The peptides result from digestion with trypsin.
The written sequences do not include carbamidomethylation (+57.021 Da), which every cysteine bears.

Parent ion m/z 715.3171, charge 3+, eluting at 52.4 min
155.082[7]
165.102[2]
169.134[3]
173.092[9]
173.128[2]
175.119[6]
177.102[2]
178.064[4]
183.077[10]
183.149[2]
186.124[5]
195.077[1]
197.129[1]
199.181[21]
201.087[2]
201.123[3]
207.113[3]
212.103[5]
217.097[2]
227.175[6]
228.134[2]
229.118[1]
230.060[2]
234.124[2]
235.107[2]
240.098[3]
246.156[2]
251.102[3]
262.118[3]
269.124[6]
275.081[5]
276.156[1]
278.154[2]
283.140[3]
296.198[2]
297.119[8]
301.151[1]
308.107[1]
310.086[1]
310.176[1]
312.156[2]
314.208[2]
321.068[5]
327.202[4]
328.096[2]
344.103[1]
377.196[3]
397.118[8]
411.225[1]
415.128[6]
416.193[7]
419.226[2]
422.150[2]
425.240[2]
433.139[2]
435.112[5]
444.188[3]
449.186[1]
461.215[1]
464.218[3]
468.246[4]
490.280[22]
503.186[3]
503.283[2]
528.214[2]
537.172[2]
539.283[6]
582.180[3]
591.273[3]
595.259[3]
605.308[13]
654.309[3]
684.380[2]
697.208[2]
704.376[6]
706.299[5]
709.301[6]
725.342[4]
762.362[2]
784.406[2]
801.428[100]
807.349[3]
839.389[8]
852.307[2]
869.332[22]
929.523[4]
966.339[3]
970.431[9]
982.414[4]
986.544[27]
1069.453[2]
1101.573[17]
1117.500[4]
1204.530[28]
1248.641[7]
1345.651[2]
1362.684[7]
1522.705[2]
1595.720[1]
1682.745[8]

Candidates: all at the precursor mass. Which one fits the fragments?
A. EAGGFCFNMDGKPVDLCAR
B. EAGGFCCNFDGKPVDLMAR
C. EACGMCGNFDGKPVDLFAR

B.

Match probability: 0.99
Peak assignments: 169.134 internal-PV-CO | 173.092 a2 | 175.119 y1 | 183.077 b2-H2O | 186.124 internal-GK | 197.129 internal-PV | 201.087 b2 | 201.123 internal-DL-CO | 229.118 internal-DL | 234.124 internal-NF-CO | 240.098 b3-H2O | 246.156 y2 | 262.118 internal-NF | 275.081 internal-CN | 297.119 b4-H2O | 301.151 internal-DGK | 308.107 internal-FC | 312.156 internal-PVD | 321.068 internal-CC | 377.196 y3 | 422.150 internal-CNF | 425.240 internal-PVDL | 435.112 internal-CCN | 444.188 b5-H2O | 490.280 y4 | 537.172 internal-CNFD | 582.180 internal-FCCN | 605.308 y5 | 704.376 y6 | 784.406 y7-NH3 | 801.428 y7 | 929.523 y8 | 986.544 y9 | 1101.573 y10 | 1248.641 y11 | 1345.651 y12-NH3 | 1362.684 y12 | 1522.705 y13 | 1682.745 y14